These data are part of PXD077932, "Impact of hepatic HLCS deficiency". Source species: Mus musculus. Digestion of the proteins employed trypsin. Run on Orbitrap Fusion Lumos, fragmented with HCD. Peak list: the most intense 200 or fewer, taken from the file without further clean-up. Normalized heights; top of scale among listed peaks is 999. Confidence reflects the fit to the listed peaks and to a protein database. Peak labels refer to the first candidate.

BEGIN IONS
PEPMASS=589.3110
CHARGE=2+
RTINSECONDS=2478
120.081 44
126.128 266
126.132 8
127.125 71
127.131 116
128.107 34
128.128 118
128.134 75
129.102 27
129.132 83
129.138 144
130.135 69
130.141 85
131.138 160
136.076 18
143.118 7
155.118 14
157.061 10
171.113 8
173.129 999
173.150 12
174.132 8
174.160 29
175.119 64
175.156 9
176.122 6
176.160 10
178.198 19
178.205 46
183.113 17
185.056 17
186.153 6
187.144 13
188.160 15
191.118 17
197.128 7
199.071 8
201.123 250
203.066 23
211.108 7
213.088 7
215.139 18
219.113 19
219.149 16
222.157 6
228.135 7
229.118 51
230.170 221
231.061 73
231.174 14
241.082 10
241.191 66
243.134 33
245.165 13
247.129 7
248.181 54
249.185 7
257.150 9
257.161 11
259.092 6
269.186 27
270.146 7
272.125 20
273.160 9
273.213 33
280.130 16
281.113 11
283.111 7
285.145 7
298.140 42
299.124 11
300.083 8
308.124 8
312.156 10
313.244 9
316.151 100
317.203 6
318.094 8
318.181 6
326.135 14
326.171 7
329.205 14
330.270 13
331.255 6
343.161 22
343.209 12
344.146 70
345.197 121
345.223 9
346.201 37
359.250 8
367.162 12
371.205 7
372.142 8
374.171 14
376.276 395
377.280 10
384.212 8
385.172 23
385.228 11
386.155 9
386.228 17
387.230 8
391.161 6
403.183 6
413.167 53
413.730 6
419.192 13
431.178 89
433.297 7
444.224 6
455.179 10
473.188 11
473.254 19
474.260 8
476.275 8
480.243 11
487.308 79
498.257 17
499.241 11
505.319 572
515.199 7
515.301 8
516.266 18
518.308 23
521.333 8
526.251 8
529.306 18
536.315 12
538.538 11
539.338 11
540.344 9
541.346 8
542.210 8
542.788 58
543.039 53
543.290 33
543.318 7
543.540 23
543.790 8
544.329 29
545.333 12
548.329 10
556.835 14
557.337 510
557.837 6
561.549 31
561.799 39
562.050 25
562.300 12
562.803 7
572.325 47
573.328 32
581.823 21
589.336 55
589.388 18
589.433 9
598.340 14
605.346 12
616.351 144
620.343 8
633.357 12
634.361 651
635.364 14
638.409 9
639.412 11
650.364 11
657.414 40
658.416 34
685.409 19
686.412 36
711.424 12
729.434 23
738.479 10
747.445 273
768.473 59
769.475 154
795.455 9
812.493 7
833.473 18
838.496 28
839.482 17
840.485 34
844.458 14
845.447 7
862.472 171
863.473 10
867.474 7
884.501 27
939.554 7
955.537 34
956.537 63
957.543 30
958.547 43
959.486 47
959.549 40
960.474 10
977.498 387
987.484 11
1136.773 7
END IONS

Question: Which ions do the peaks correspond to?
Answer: a2 (173.129); y3 (634.361); y2 (505.319); y1 (376.276); y6 (977.498); y4 (747.445); reporter (126.128); b2 (201.123); whole tag (230.170); y5 (862.472); reporter (131.138); y3-H2O (616.351); reporter (129.138); reporter (128.128); reporter (127.131); b3 (316.151); b4 (431.178); reporter (130.141); reporter (129.132); y2-H2O (487.308); reporter (128.134); int(DD) (231.061); reporter (127.125); int(IDD) (344.146); reporter (130.135); b4-H2O (413.167); int(ID) (229.118); y6-H2O (959.486); b3-H2O (298.140); int(LE) (243.134); int(DD-CO) (203.066); y4-H2O (729.434); int(LE-CO) (215.139); b2-H2O (183.113); whole tag M+1 (231.174); y3 M+1 (635.364); y5-H2O (844.458); y6-H2O²⁺ (480.243); int(DDLE) (473.188); y6-NH3 (960.474); y1 M+1 (377.280); y5 M+1 (863.473); int(EE-H2O) (241.082); a2 M+1 (174.132); reporter (126.132); b5-H2O (526.251); y1-NH3 (359.250); y5-NH3 (845.447); int(EE) (259.092); a4 (403.183)

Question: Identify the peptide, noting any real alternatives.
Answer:
* SIDDLEEK[+229.1629] [very strong, 99%]

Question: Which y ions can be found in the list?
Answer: y1, y2, y3, y4, y5 and y6.

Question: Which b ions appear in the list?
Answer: b2, b3 and b4.